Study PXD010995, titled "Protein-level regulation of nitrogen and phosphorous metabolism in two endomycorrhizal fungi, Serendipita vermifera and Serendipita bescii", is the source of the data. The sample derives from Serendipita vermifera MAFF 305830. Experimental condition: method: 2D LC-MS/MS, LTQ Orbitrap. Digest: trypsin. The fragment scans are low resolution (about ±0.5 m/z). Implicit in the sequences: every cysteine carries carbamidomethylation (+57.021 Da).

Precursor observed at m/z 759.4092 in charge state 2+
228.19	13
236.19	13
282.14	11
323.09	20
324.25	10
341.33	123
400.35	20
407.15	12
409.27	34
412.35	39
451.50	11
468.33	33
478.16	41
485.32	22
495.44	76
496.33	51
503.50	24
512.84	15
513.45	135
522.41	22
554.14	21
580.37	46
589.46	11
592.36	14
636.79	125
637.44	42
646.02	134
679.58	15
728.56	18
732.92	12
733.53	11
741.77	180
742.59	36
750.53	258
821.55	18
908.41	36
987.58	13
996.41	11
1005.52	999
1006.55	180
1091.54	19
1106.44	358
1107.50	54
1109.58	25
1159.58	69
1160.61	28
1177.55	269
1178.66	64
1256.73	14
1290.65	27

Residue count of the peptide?
A total of 14 residues.

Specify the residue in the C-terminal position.
That is arginine (R).

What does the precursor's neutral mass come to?
1516.804 Da, from (m/z − 1.00728) × 2.

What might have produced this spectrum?
NLLATPSANNLFSR
Probability: 0.99

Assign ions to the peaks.
409.27 (y3); 522.41 (y4); 908.41 (y8); 1005.52 (y9); 503.50 (y9^2+); 1106.44 (y10); 554.14 (y10^2+); 1177.55 (y11); 1290.65 (y12); 646.02 (y12^2+); 341.33 (b3); 412.35 (b4); 513.45 (b5); 1109.58 (b11); 1256.73 (b12); 1159.58 (y11-H2O); 580.37 (y11-H2O^2+); 495.44 (b5-H2O); 485.32 (a5); 1006.55 (y9 isotope); 1107.50 (y10 isotope); 1178.66 (y11 isotope)

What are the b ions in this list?
b3, b4, b5, b11 and b12.

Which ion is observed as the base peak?
m/z 1005.52 = y9; the last 9 residues (PSANNLFSR), charge 1+.

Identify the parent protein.
Carboxylesterase type B domain-containing protein (M408DRAFT_14228, A0A0C3BPZ3), residues 242 to 255.

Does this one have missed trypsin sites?
No missed sites.